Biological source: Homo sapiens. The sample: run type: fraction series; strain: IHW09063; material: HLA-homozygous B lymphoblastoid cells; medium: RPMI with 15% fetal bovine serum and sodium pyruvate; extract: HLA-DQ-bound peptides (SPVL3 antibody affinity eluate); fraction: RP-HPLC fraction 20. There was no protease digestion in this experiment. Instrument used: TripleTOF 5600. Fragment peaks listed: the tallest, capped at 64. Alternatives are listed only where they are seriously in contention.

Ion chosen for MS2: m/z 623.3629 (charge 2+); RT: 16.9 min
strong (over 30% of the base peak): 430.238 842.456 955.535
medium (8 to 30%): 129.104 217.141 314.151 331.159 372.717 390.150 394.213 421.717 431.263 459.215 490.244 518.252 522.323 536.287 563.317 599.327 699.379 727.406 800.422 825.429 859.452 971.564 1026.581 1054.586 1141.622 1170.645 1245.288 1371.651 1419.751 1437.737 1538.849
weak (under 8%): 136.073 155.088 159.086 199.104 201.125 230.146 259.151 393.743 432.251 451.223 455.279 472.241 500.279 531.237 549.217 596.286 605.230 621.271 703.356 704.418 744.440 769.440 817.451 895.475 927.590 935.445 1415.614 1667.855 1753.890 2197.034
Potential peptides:
1. KDSVEKLATVVG | leaning
Neutral mass: 1244.711 Da
Marked peaks:
  331.159 b3
  430.238 b4
  536.287 b10^2
  800.422 b7
  955.535 b9-NH3
  1054.586 b10-NH3
  1170.645 b11